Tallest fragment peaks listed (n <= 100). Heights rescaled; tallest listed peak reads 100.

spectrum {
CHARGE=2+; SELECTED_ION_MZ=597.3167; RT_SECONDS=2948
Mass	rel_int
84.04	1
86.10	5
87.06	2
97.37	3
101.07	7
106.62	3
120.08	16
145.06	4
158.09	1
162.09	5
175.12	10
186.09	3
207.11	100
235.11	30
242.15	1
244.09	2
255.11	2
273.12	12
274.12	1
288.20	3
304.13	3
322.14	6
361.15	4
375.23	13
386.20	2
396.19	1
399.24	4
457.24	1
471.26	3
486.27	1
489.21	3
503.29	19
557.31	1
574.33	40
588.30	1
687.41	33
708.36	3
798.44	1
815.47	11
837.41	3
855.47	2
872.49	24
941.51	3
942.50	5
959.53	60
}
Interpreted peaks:
175.12  y1
288.20  y2
375.23  y3
503.29  y4
574.33  y5
687.41  y6
815.47  y7
872.49  y8
959.53  y9
235.11  b2
322.14  b3
158.09  y1-NH3
486.27  y4-NH3
557.31  y5-NH3
798.44  y7-NH3
399.24  y7-H2O^2
855.47  y8-NH3
941.51  y9-H2O
942.50  y9-NH3
471.26  y9-H2O^2
304.13  b3-H2O
361.15  b4-H2O
489.21  b5-H2O
207.11  a2
145.06  internal-SG
186.09  internal-GQ
242.15  internal-QL
255.11  internal-SGQ-H2O
273.12  internal-SGQ
386.20  internal-SGQL
84.04  imm(Q-NH3)
86.10  imm(L/I)
101.07  imm(Q)
120.08  imm(F)
Assignment: SFSGQLAQSLR
Confidence in the match: 99%
Mods: none
Mass error: -1.0 ppm
Cleavages seen: 9 of 10
Taxon: Paracoccus denitrificans
Precursor neutral mass: 1192.619 Da
Stretches of unproven order: S1-F2

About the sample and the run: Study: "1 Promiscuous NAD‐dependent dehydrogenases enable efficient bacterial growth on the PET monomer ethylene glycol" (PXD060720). This sample is of Paracoccus denitrificans SD1 origin. The study asks which enzymes let Paracoccus denitrificans grow on the PET monomer ethylene glycol. Label-free whole-cell proteomics compared cells grown on ethylene glycol with cells grown on glyoxylate, and also profiled laboratory-evolved strains grown on ethylene glycol. Conditions of this sample: material: cells. The protease used was trypsin. For these measurements the instrument was Orbitrap Exploris 480 and fragmentation was done by HCD.